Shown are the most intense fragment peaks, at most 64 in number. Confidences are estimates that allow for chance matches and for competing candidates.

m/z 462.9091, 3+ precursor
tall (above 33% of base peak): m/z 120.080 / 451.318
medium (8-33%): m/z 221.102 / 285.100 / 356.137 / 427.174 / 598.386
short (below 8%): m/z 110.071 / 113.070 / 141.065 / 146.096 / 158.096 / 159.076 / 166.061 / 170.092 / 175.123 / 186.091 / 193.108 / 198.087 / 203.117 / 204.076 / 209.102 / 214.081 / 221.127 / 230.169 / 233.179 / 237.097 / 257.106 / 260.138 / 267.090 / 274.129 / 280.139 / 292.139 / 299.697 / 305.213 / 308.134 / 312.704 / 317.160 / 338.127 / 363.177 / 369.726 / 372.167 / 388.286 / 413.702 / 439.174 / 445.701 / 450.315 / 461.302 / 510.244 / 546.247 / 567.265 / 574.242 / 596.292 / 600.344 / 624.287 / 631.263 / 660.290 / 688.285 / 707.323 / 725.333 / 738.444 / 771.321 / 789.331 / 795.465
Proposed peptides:
1) M[+15.9949]HAAFGGTFK[+304.2071], probability 0.98
Mods: oxidation on M1 and a TMTpro tag on K10; Calculated monoisotopic mass: 1385.7086 Da; Matched intensity: 81%; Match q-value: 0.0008; Order not fixed by the main ion series: M1-H2
Marked peaks:
m/z 451.318: y1
m/z 598.386: y2
m/z 299.697: y2(2+)
m/z 285.100: b2
m/z 356.137: b3
m/z 427.174: b4
m/z 574.242: b5
m/z 631.263: b6
m/z 688.285: b7
m/z 789.331: b8
m/z 738.444: y4-H2O
m/z 369.726: y4-H2O(2+)
m/z 795.465: y5-H2O
m/z 221.102: b2-CH4SO
m/z 267.090: b2-H2O
m/z 292.139: b3-CH4SO
m/z 338.127: b3-H2O
m/z 363.177: b4-CH4SO
m/z 510.244: b5-CH4SO
m/z 567.265: b6-CH4SO
m/z 624.287: b7-CH4SO
m/z 725.333: b8-CH4SO
m/z 771.321: b8-H2O
m/z 257.106: a2
m/z 546.247: a5
m/z 660.290: a7
m/z 141.065: int. GT-H2O
m/z 159.076: int. GT
m/z 209.102: int. HA
m/z 280.139: int. HAA
m/z 110.071: imm. H
m/z 120.080: imm. F
m/z 305.213: intact tag

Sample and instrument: organism=Homo sapiens. Peptides were produced with trypsin as the protease. The spectra come from Orbitrap Exploris 480, and fragmentation was by HCD.